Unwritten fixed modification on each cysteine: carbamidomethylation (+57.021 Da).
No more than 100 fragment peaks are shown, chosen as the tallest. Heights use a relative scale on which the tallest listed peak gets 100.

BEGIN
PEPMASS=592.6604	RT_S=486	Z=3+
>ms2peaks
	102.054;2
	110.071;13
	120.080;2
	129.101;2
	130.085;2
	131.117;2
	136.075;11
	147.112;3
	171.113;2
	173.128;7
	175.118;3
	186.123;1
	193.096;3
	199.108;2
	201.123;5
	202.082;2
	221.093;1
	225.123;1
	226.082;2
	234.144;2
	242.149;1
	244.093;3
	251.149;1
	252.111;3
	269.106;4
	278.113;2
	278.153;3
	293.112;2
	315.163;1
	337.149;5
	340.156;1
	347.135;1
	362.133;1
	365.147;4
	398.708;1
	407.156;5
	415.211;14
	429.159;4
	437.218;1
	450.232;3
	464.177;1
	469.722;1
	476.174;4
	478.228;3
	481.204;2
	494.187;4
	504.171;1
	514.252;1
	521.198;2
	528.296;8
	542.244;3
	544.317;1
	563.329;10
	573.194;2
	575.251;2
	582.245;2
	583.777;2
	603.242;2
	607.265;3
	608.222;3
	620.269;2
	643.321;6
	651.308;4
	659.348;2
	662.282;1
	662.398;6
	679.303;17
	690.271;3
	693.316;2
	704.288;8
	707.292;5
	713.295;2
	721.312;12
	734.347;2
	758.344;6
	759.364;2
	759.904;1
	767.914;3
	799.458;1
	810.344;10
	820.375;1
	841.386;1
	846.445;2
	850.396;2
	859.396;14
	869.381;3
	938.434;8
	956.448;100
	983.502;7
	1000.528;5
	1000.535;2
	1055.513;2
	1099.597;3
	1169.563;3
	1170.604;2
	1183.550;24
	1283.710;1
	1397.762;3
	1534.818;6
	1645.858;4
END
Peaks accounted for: Imm-H (110.071); Imm-F (120.080); y1 (175.118); b2-NH3 (225.123); b2 (242.149); y4 (563.329); y5 (662.398); y13^2 (767.914); y6 (799.458); b8-NH3 (846.445); y8-NH3 (983.502); y8 (1000.535); y9 (1099.597); y11 (1283.710); y12 (1397.762); y13 (1534.818); y14-NH3 (1645.858)
Sequence: LQHNLAVSNHVFQLR - highly likely, 90%
Precursor mass error: +0.2 ppm | Backbone bonds with an ion: 9 of 14 | Precursor neutral mass: 1774.959 Da

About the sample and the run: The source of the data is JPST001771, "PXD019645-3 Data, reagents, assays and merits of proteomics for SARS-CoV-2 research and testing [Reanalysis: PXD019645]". Sample details: material: cells. The digestion used trypsin. Mass spectrometer: Orbitrap Fusion Lumos.